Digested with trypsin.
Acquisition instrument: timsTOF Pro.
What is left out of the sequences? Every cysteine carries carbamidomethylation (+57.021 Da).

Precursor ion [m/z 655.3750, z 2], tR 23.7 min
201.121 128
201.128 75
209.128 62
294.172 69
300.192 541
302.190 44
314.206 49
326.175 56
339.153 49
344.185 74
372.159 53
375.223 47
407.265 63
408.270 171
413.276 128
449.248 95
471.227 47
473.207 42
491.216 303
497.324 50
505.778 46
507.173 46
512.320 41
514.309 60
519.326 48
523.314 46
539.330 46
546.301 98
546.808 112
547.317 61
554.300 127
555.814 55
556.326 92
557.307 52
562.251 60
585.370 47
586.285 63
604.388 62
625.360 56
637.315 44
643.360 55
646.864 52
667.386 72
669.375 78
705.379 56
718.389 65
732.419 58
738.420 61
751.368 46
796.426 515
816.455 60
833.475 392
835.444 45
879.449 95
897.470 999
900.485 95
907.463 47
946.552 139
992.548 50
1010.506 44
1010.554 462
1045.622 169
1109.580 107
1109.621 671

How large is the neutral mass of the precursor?
From (m/z − 1.00728) × 2 we get 1308.735 Da.

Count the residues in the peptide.
11 residues long.

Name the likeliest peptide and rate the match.
TVVLTELM[Oxidation]IFK
Confidence: confident

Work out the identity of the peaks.
201.12	b2+
300.19	b3+
314.21	int VLT
407.27	y3+
413.28	b4+
449.25	y7++
491.22	int TELM[Oxidation]
505.78	y8++
546.81	y9-NH3++
554.30	y4+
625.36	b6-H2O+
643.36	b6+
646.86	precursor-NH3++
667.39	y5+
796.43	y6+
833.48	y7-CH4SO+
879.45	y7-H2O+
897.47	y7+
946.55	y8-CH4SO+
992.55	y8-H2O+
1010.55	y8+
1045.62	y9-CH4SO+
1109.62	y9+

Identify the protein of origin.
Uncharacterized protein (Amuc_0174, B2ULX4), residues 265 to 275.

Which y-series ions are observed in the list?
y3, y4, y5, y6, y7, y8 and y9.

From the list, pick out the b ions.
b2, b3, b4 and b6.

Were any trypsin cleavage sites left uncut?
Count: 0.